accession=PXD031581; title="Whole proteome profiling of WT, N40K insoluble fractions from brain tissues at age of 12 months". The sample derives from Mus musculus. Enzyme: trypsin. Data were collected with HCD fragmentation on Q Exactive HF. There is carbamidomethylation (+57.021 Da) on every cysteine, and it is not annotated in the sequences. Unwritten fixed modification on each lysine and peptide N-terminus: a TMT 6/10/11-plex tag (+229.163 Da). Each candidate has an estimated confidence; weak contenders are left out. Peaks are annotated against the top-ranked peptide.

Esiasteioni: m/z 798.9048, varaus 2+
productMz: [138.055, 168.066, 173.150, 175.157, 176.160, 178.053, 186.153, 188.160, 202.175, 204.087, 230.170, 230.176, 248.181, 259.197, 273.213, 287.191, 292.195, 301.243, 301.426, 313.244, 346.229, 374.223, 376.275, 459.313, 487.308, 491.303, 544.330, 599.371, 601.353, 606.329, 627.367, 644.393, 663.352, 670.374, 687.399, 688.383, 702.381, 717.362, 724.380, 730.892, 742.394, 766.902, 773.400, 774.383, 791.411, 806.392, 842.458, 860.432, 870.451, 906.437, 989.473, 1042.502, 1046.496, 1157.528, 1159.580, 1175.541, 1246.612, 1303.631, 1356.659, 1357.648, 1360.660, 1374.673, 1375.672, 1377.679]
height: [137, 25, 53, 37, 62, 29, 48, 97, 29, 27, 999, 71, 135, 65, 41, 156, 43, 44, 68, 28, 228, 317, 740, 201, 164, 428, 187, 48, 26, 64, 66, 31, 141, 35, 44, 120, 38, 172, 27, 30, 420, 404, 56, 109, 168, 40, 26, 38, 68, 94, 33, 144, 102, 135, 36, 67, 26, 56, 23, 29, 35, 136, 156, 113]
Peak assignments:
y(1) +K 376.28
y(2) +D 491.30
y(3) +D 606.33
y(4) +G 663.35
y(5) +Q 791.41
y(6) +D 906.44
b(1) +G 287.19
b(2) +S 374.22
b(3) +L 487.31
b(4) +G 544.33
b(6) +M[+15.9949]D 806.39
y(5)-H2O 773.40
y(5)-NH3 774.38
y(7)-CH4SO 989.47
y(8)-CH4SO 1046.50
y(9)-CH4SO 1159.58
y(10)-CH4SO 1246.61
b(5)-CH4SO 627.37
b(6)-CH4SO 742.39
b(7)-CH4SO 870.45
b(9)-CH4SO 1042.50
b(10)-CH4SO 1157.53
a(1) 259.20
a(2) 346.23
a(3) 459.31
p-CH4SO++ 766.90
tag ion 230.17
Proposed sequence: GSLGM[+15.9949]DQGDDK, 99%
Modified residues: oxidation on M5
Formula: C59[13C]8H111N15[15N]2O25S
Calculated mass: 1595.7867 Da
Error: +5.2 ppm
Explained intensity: 72%
Backbone bonds with an ion: 10 of 10
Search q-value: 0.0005
Source protein: Signal-induced proliferation-associated 1-like protein 1 (Sipa1l1, Q8C0T5)
Species: Mus musculus
Neutral mass: 1595.795 Da
Residues whose order the peaks leave open: none